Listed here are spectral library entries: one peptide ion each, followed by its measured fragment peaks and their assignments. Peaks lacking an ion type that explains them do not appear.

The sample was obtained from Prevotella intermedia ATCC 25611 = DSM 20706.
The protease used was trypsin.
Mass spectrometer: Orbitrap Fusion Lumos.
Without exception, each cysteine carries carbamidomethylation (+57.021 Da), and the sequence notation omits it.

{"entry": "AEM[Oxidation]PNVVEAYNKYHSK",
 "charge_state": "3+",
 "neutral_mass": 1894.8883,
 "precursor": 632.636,
 "msms": [[129.102, 9, "y1-H2O"], [136.075, 11, "immonium Y"], [147.113, 6, "y1"], [173.092, 43, "a2"], [186.123, 5, "int. NV-CO"], [201.087, 51, "b2"], [212.103, 42, "int. PN"], [214.118, 5, "int. NV"], [234.145, 17, "y2"], [259.075, 7, "int. EM[Oxidation]-H2O"], [277.085, 13, "int. EM[Oxidation]"], [284.124, 13, "b3-CH4SO"], [311.171, 42, "int. PNV"], [330.112, 15, "b3-H2O"], [348.122, 29, "b3"], [371.204, 15, "y3"], [410.240, 12, "int. PNVV"], [458.207, 6, "int. M[Oxidation]PNV"], [505.756, 7, "y8^2+"], [516.932, 7, "y13^3+"], [534.267, 15, "y4"], [539.280, 8, "int. PNVVE"], [561.272, 5, "y9-H2O^2+"], [565.943, 7, "y14^3+"], [570.277, 7, "y9^2+"], [610.318, 6, "int. PNVVEA"], [611.304, 16, "y10-NH3^2+"], [619.812, 11, "y10^2+"], [662.362, 9, "y5"], [669.346, 8, "y11^2+"], [669.847, 8, "y11^2+ isotope"], [726.367, 13, "y12^2+"], [765.888, 13, "y13-H2O^2+"], [766.385, 19, "y13-NH3^2+"], [774.893, 100, "y13^2+"], [816.411, 11, "y14-CH4SO^2+"], [822.398, 4, "b8-CH4SO"], [839.407, 6, "y14-H2O^2+"], [848.411, 17, "y14^2+"], [848.912, 19, "y14^2+ isotope"], [939.468, 20, "y7"], [1010.503, 24, "y8"], [1121.536, 8, "y9-H2O"], [1139.546, 44, "y9"], [1238.613, 34, "y10"], [1337.680, 9, "y11"]]}
Estimated confidence: very high, 99%

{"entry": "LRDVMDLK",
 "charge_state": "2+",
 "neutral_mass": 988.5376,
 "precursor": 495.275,
 "msms": [[84.080, 8, "immonium K-NH3"], [86.096, 12, "immonium L/I"], [101.107, 2, "immonium K"], [129.102, 29, "y1-H2O"], [130.086, 16, "y1-NH3"], [147.113, 34, "y1"], [242.186, 5, "y2-H2O"], [243.170, 2, "y2-NH3"], [253.166, 3, "b2-NH3"], [260.197, 48, "y2"], [365.681, 2, "b6^2+"], [368.194, 2, "b3-NH3"], [385.219, 3, "b3"], [484.288, 3, "b4"], [486.271, 2, "precursor-H2O^2+"], [587.334, 2, "a5"], [615.328, 5, "b5"], [713.330, 2, "b6-NH3"], [720.360, 2, "y6"], [730.355, 100, "b6"], [815.442, 2, "a7"], [843.439, 12, "b7"]]}
Estimated confidence: very high, 99%